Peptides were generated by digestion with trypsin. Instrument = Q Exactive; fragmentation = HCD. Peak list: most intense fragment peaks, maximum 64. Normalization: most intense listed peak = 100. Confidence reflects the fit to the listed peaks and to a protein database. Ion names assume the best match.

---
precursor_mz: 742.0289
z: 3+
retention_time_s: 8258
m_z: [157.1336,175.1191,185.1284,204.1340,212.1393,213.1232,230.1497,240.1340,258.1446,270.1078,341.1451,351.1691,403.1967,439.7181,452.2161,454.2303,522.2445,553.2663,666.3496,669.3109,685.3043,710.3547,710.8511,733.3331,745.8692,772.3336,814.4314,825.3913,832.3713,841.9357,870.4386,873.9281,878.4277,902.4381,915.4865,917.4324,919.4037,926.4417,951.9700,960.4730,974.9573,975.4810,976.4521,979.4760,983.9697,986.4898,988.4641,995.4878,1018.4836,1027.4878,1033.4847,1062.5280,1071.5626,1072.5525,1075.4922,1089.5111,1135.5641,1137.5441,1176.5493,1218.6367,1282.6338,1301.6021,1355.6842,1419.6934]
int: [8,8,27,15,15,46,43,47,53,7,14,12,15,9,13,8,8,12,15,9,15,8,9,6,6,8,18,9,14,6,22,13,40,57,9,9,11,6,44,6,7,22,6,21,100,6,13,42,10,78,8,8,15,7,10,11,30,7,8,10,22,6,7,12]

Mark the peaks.
mz,ion
204.1340,y2
230.1497,a2
240.1340,b2-H2O
258.1446,b2
351.1691,y3
403.1967,b3-H2O
439.7181,y8^2
452.2161,y4
553.2663,y5
666.3496,y6
710.3547,y13^2
710.8511,y13^2 iso1
745.8692,y14^2
814.4314,y8-CH4SO
870.4386,y18-CH4SO^2
873.9281,y17^2
878.4277,y8
902.4381,y18^2
951.9700,y19-CH4SO^2
974.9573,y19-H2O^2
979.4760,y9
983.9697,y19^2
995.4878,y20-CH4SO^2
1018.4836,y20-H2O^2
1027.4878,y20^2
1071.5626,y11-CH4SO
1089.5111,b10
1135.5641,y11
1218.6367,y12-CH4SO
1282.6338,y12
1419.6934,y13

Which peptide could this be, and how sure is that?
* [Carbamidomethyl]-ISYGGAQAHFGVTPDLTTM[Oxidation]GK (prob. 85%)

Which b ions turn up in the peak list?
b2 and b10.

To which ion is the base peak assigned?
m/z 983.9697 is due to y19^2, that is, the last 19 residues (YGGAQAHFGVTPDLTTMGK), charge 2+.